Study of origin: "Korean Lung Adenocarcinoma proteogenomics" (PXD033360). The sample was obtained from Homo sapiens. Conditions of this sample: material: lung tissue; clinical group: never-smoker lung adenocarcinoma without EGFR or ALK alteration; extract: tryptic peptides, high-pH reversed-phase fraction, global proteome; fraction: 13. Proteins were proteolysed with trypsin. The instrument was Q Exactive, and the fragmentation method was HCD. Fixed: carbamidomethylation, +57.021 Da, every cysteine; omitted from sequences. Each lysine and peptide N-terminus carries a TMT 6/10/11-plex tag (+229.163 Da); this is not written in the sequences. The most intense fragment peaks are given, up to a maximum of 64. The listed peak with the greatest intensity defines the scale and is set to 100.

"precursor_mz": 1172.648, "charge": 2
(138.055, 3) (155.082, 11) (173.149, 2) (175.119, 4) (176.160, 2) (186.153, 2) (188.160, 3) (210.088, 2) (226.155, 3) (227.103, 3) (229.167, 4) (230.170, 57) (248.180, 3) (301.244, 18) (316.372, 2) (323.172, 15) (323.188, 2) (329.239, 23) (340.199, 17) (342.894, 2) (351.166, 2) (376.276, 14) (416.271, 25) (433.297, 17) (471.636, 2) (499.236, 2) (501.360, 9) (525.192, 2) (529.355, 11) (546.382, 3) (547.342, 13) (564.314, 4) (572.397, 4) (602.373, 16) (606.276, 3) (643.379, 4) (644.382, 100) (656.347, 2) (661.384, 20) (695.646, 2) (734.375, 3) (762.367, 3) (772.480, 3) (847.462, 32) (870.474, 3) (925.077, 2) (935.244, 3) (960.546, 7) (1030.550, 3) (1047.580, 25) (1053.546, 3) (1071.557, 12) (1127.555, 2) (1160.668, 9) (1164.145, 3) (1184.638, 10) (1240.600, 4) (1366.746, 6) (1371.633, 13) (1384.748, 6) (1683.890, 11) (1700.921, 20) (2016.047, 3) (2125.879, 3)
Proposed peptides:
- VSIDPESNIISIWNNGK (confidence 0.99)
Mods: only the fixed ones
Chemical formula: C99[13C]8H172N24[15N]2O32
Calculated mass: 2343.2840 Da
Share of listed intensity explained: 73%
Source protein: DNA topoisomerase 2-beta (TOP2B, Q02880)
Species: Homo sapiens
Observed mass: 2343.281 Da
Labelled peaks:
(138.055, 3)(unassigned) (155.082, 11)(unassigned) (173.149, 2)(unassigned) (175.119, 4)(unassigned) (176.160, 2)(unassigned) (186.153, 2)(unassigned) (188.160, 3)(unassigned) (210.088, 2)(unassigned) (226.155, 3)(unassigned) (227.103, 3)(int PE) (229.167, 4)(unassigned) (230.170, 57)(tag ion) (248.180, 3)(unassigned) (301.244, 18)(a1) (316.372, 2)(unassigned) (323.172, 15)(unassigned) (323.188, 2)(unassigned) (329.239, 23)(b1) (340.199, 17)(unassigned) (342.894, 2)(unassigned) (351.166, 2)(unassigned) (376.276, 14)(y1) (416.271, 25)(b2) (433.297, 17)(y2) (471.636, 2)(unassigned) (499.236, 2)(unassigned) (501.360, 9)(a3) (525.192, 2)(unassigned) (529.355, 11)(b3) (546.382, 3)(unassigned) (547.342, 13)(y3) (564.314, 4)(unassigned) (572.397, 4)(unassigned) (602.373, 16)(unassigned) (606.276, 3)(unassigned) (643.379, 4)(unassigned) (644.382, 100)(b4) (656.347, 2)(unassigned) (661.384, 20)(y4) (695.646, 2)(unassigned) (734.375, 3)(unassigned) (762.367, 3)(unassigned) (772.480, 3)(unassigned) (847.462, 32)(y5) (870.474, 3)(b6) (925.077, 2)(unassigned) (935.244, 3)(unassigned) (960.546, 7)(y6) (1030.550, 3)(y7-NH3) (1047.580, 25)(y7) (1053.546, 3)(b8-H2O) (1071.557, 12)(b8) (1127.555, 2)(unassigned) (1160.668, 9)(y8) (1164.145, 3)(p-NH3(2+)) (1184.638, 10)(b9) (1240.600, 4)(unassigned) (1366.746, 6)(b11-H2O) (1371.633, 13)(unassigned) (1384.748, 6)(b11) (1683.890, 11)(unassigned) (1700.921, 20)(y13) (2016.047, 3)(y16) (2125.879, 3)(unassigned)